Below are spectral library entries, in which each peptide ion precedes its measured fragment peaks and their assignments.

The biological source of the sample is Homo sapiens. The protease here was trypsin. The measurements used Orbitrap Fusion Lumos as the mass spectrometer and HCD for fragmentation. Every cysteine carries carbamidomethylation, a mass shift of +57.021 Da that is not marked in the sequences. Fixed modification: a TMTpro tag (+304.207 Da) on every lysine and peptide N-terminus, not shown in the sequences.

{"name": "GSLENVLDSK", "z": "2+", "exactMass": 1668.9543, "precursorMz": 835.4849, "mzs": [168.314,168.319,178.400,178.406,178.413,178.416,199.787,230.170,232.177,233.180,305.214,320.550,362.236,388.288,421.273,449.268,451.320,534.357,538.352,548.347,562.352,635.369,653.379,663.361,663.402,691.395,702.393,766.463,805.437,820.484,826.479,826.973,839.484,865.532,876.509,904.506,929.061,969.484,979.573,1017.589,1108.617,1132.616,1206.636,1219.649,1221.698,1237.667,1285.665,1308.729,1359.716,1365.755,1437.787,1440.797,1490.808,1491.807,1494.818,1496.826,1507.831,1508.827,1509.824,1512.834,1513.836,1514.700,1514.842,1515.714], "intensities": [1,1,3,100,20,4,2,11,2,3,5,1,4,3,1,7,8,3,27,1,5,1,12,1,2,11,3,13,15,1,5,8,1,5,3,20,2,1,9,12,5,27,1,4,3,1,2,3,1,4,3,5,2,5,3,4,4,19,28,16,20,1,28,1], "assignment": ["","","","","","","","","","","cleaved tag","","b1","","a2","b2","y1","a3","y2","","b3","y3-H2O","y3","","a4","b4","","y4","b5","","precursor-H2O 2+","precursor-NH3 2+","","y5","a6","b6","","","y6","b7","y7","b8","","b9","y8","","","y9","","","","","","","","","","","","","","","",""]}
Probability correct: 99%